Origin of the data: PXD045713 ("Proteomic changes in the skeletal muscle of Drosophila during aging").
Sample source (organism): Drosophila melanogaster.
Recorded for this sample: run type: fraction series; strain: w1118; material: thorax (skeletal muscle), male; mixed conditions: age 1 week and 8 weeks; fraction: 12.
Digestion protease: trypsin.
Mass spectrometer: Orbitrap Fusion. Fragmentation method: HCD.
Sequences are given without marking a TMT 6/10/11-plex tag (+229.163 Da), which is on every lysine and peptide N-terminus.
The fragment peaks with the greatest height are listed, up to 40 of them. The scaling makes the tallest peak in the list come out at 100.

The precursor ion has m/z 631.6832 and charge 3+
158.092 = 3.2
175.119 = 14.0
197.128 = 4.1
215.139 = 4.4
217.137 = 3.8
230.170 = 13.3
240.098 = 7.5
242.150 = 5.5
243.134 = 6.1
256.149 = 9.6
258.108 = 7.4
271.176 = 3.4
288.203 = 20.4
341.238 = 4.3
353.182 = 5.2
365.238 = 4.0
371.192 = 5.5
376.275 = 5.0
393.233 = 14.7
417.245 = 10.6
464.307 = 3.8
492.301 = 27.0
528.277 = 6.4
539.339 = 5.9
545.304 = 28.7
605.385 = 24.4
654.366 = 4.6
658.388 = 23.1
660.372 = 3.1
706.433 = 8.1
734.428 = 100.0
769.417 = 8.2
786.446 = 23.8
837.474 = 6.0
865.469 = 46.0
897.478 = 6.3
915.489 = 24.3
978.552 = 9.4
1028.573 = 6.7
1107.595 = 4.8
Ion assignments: 158.092 -> y1-NH3; 175.119 -> y1; 215.139 -> LE-CO internal; 230.170 -> intact tag; 240.098 -> EQ-H2O internal; 242.150 -> QI internal; 243.134 -> LE internal; 258.108 -> EQ internal; 271.176 -> y2-NH3; 288.203 -> y2; 353.182 -> LEQ-H2O internal; 365.238 -> a1; 371.192 -> LEQ internal; 393.233 -> b1; 417.245 -> y3; 464.307 -> a2; 492.301 -> b2; 528.277 -> y4-NH3; 545.304 -> y4; 605.385 -> b3; 658.388 -> y5; 706.433 -> a4; 734.428 -> b4; 769.417 -> y6-NH3; 786.446 -> y6; 837.474 -> a5; 865.469 -> b5; 897.478 -> y7-H2O; 915.489 -> y7; 978.552 -> b6; 1028.573 -> y8; 1107.595 -> b7
Putative peptide: YVLEMLEQIQELR
Confidence in the match: secure
Runners-up: none
Modifications: only the fixed ones; Molecular formula: C82[13C]4H142N19[15N]O25S; Intensity explained: 92%; Bond coverage: 12 of 12; Observed mass: 1892.028 Da; Stretches of unproven order: none